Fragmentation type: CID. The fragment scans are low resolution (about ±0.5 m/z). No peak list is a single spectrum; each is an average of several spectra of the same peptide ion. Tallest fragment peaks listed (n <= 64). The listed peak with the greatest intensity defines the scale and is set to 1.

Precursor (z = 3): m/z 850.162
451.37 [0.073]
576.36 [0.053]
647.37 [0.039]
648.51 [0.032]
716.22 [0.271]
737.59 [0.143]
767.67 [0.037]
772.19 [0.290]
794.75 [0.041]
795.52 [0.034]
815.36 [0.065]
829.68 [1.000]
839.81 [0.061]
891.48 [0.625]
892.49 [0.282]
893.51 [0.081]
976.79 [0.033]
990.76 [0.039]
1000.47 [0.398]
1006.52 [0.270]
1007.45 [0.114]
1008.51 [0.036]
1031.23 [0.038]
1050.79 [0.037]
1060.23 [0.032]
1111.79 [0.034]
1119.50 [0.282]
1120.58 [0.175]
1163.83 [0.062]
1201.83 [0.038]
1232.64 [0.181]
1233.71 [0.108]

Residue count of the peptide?
19 amino acid residues.

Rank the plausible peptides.
[iTRAQ8plex]-K[iTRAQ8plex]PAVVNVIIDPFAGAESGR
Reliability: 0.99

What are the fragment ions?
y6 576.36
y7 647.37
b1 737.59
b9 2+ 772.19
b10 2+ 829.68
y9 891.48
y9 isotope 892.49
a4 976.79
y10 1006.52
y10 isotope 1007.45
y11 1119.50
y11 isotope 1120.58
y12 1232.64
y12 isotope 1233.71

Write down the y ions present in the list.
y6, y7, y9, y10, y11 and y12.

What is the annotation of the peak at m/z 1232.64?
The ion y12 gives the peak at m/z 1232.64; it corresponds to the last 12 residues (IIDPFAGAESGR), charge 1+.